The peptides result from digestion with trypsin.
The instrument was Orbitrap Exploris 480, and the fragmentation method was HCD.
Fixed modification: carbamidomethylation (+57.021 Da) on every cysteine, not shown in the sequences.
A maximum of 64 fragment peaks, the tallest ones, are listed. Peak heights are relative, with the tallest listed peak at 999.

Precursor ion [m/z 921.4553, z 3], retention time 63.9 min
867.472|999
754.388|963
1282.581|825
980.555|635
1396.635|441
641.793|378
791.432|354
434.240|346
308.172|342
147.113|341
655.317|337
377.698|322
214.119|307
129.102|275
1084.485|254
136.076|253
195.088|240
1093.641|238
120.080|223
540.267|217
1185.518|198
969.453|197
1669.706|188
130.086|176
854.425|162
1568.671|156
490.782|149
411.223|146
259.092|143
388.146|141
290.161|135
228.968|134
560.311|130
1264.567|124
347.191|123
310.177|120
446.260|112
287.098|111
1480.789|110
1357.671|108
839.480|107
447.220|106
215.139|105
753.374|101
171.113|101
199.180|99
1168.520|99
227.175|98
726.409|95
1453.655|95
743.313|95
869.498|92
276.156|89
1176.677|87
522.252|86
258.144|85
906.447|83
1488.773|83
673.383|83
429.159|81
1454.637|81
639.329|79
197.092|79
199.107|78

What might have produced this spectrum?
HGIPSYVILLTDGNPTDDTNVETYK
Reliability: 0.99

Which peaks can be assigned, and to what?
147.113 → y1
310.177 → y2
411.223 → y3
540.267 → y4
639.329 → y5
753.374 → y6
854.425 → y7
969.453 → y8
1084.485 → y9
1185.518 → y10
1282.581 → y11
641.793 → y11^2
1396.635 → y12
1453.655 → y13
1568.671 → y14
1669.706 → y15
195.088 → b2
308.172 → b3
655.317 → b6
754.388 → b7
377.698 → b7^2
867.472 → b8
434.240 → b8^2
980.555 → b9
490.782 → b9^2
1093.641 → b10
1480.789 → b14
129.102 → y1-18
130.086 → y1-17
522.252 → y4-18
1264.567 → y11-18
290.161 → b3-18
1176.677 → b11-18
839.480 → a8
171.113 → internal GI
199.107 → internal PT
199.180 → internal IL-28
214.119 → internal NV
215.139 → internal LT
227.175 → internal IL
287.098 → internal DGN
388.146 → internal TDGN
429.159 → internal PTDD
560.311 → internal PSYVI
136.076 → immonium Y

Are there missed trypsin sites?
It has none.